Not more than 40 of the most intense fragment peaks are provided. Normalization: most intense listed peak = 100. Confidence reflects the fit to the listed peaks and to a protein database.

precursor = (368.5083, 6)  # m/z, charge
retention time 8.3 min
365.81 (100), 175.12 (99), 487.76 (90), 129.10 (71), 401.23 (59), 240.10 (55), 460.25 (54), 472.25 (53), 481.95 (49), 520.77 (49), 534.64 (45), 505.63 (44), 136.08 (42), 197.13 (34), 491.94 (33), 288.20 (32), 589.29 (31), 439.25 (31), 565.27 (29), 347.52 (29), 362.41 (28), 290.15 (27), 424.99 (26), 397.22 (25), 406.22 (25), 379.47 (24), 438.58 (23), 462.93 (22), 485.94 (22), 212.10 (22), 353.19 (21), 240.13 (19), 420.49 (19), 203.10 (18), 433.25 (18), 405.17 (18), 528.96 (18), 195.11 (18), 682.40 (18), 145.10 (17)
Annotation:
mz,ion
175.12,y1
290.15,y2
460.25,y4
589.29,y5
472.25,y8(2+)
520.77,y9(2+)
347.52,y9(3+)
Putative peptide: VTEMRDHC(cam)HPPEKEGLDR
Probability: 90%
Formula: C90H144N30O31S2
Backbone bonds with an ion: 6 of 17
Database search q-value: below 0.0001
Protein: FLYWCH-type zinc finger-containing protein 1 (Flywch1, Q8CI03)
Location: 142-159
Taxon: Mus musculus
Observed mass: 2205.006 Da

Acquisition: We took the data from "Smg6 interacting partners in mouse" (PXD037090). Source organism: Mus musculus. Experimental condition: material: chromatoid body from testis; genotype: control (Smg6 floxed, Ngn3-Cre negative); extract: DDX4 immunoprecipitation (chromatoid body isolation). Proteolysis: trypsin. The instrument was LTQ Orbitrap Elite, and the fragmentation method was HCD.